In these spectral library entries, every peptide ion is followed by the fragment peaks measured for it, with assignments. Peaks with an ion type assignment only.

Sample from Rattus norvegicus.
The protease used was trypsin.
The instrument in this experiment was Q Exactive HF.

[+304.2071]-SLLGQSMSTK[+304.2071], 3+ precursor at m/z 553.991
161.092|0.020 internal ST-CO;171.076|0.043 internal ST-H2O
186.087|0.145 internal GQ;189.087|0.025 internal ST
191.085|0.111 internal SM-CO;198.087|0.061 internal QS-H2O
216.098|0.024 internal QS;219.080|0.060 internal SM
255.109|0.115 internal GQS-H2O;273.119|0.045 internal GQS
288.101|0.023 internal SMS-H2O;299.171|0.021 internal LGQ
305.214|0.092 cleaved tag;306.112|0.020 internal SMS
392.246|0.206 b(1)+;451.320|0.493 y(1)+
477.335|0.072 a(2)+;487.320|0.071 b(2)-H2O+
505.330|0.804 b(2)+;534.356|0.033 y(2)-H2O+
552.367|0.399 y(2)+;590.419|0.085 a(3)+
618.414|1.000 b(3)+;621.389|0.070 y(3)-H2O+
639.399|0.761 y(3)+;675.436|0.526 b(4)+
752.430|0.028 y(4)-H2O+;770.439|0.153 y(4)+
775.499|0.075 a(5)+;803.494|0.260 b(5)+
839.460|0.022 y(5)-H2O+;857.471|0.133 y(5)+
862.532|0.041 a(6)+;872.514|0.409 b(6)-H2O+
890.525|0.295 b(6)+
ID confidence: 99%

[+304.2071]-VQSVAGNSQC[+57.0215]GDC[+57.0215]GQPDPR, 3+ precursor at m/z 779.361
172.072|0.013 internal GN;175.119|0.070 y(1)+
198.087|0.015 internal QS-H2O;202.082|0.019 internal NS
216.098|0.018 internal QS;218.059|0.012 internal C[+57.0215]G
241.093|0.012 internal GNS-H2O;243.109|0.014 internal AGN
254.161|0.018 y(2)-H2O+;255.145|0.035 y(2)-NH3+
259.104|0.023 internal GNS;272.172|1.000 y(2)+
305.214|0.021 cleaved tag;312.130|0.015 internal NSQ-H2O
330.141|0.024 internal NSQ;333.085|0.030 internal C[+57.0215]GD
346.118|0.019 internal QC[+57.0215]G;376.288|0.026 a(1)+
404.283|0.115 b(1)+;484.252|0.099 y(4)+
532.342|0.125 b(2)+;591.379|0.017 a(3)+
601.363|0.142 b(3)-H2O+;612.311|0.011 y(5)+
619.374|0.259 b(3)+;669.332|0.057 y(6)+
690.447|0.060 a(4)+;700.432|0.124 b(4)-H2O+
718.442|0.261 b(4)+;789.479|0.114 b(5)+
829.363|0.020 y(7)+;846.500|0.122 b(6)+
932.549|0.018 a(7)+;960.544|0.026 b(7)+
1029.564|0.045 b(8)-H2O+;1047.575|0.041 b(8)+
1048.578|0.043 b(8)+ iso1;1158.615|0.038 b(9)-NH3+
ID confidence: 99%

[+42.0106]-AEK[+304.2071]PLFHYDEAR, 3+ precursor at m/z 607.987
110.071|0.307 immonium H;114.055|0.229 b(1)+
120.081|0.169 immonium F;158.092|0.033 y(1)-NH3+
175.119|0.130 y(1)+;183.149|0.174 internal PL-CO
211.144|0.115 internal PL;229.129|0.026 y(2)-NH3+
243.097|0.125 b(2)+;246.156|0.230 y(2)+
257.140|0.045 internal FH-CO;273.134|0.030 internal HY-CO
285.135|0.083 internal FH;301.129|0.048 internal HY
305.214|0.416 cleaved tag;358.212|0.022 internal PLF
375.199|0.231 y(3)+;416.156|0.023 internal HYD
448.197|0.023 internal FHY;473.199|0.020 y(4)-NH3+
490.225|0.122 y(4)+;495.271|0.025 internal PLFH
545.198|0.029 internal HYDE;562.352|0.098 internal EK[+304.2071]
636.262|0.023 y(5)-NH3+;643.445|0.021 internal K[+304.2071]PL
647.405|0.123 a(3)+;653.289|0.472 y(5)+
658.335|0.023 internal PLFHY;675.399|0.807 b(3)+
772.447|0.023 b(4)+;773.320|0.036 y(6)-NH3+
773.365|0.026 internal PLFHYD;790.347|0.828 y(6)+
857.540|0.058 a(5)+;885.536|0.127 b(5)+
920.390|0.029 y(7)-NH3+;937.416|0.637 y(7)+
1004.610|0.041 a(6)+;1032.606|0.068 b(6)+
1050.500|0.256 y(8)+;1129.542|0.021 y(9)-H2O+
1130.528|0.054 y(9)-NH3+;1147.552|1.000 y(9)+
1169.661|0.026 b(7)+;1447.755|0.027 b(9)+
1579.856|0.050 y(10)+;1821.943|0.054 precursor+
ID confidence: 99%

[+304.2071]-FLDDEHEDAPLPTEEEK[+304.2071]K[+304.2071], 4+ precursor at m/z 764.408
110.071|0.430 immonium H;249.098|0.026 internal EH-H2O
267.109|0.054 internal EH;305.214|0.055 cleaved tag
382.136|0.042 internal DEH;451.320|0.194 y(1)+
452.283|0.051 b(1)+;511.178|0.031 internal DEHE
565.368|0.035 b(2)+;680.393|0.100 b(3)+
793.886|0.034 b(11)++;795.421|0.314 b(4)+
883.622|0.051 y(2)+;896.469|0.059 a(5)+
924.463|0.460 b(5)+;1012.666|0.048 y(3)+
1018.536|0.027 internal PTEEEK[+304.2071];1033.527|0.082 a(6)+
1061.522|0.258 b(6)+;1141.708|0.064 y(4)+
1162.569|0.043 a(7)+;1190.565|0.200 b(7)+
1270.751|0.064 y(5)+;1287.582|0.086 b(8)-H2O+
1305.592|0.979 b(8)+;1348.634|0.055 a(9)+
1358.621|0.053 b(9)-H2O+;1371.797|0.072 y(6)+
1376.630|0.459 b(9)+;1450.840|0.043 y(7)-H2O+
1468.851|1.000 y(7)+;1473.682|0.160 b(10)+
1581.935|0.112 y(8)+;1678.987|0.480 y(9)+
1750.024|0.130 y(10)+;1865.052|0.093 y(11)+
1994.095|0.056 y(12)+;2131.154|0.050 y(13)+
ID confidence: 99%

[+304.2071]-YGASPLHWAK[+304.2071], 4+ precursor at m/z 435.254
110.071|0.393 immonium H;136.076|1.000 immonium Y
159.092|0.128 immonium W;251.150|0.013 internal LH
296.150|0.035 internal HW-CO;305.214|0.051 cleaved tag
324.145|0.034 internal HW;346.210|0.029 y(3)-NH3++
348.203|0.028 internal PLH;440.283|0.017 a(1)+
451.320|0.183 y(1)+;522.357|0.339 y(2)+
708.437|0.279 y(3)+;845.494|0.119 y(4)+
1055.631|0.033 y(6)+;1270.723|0.015 y(9)+
ID confidence: 99%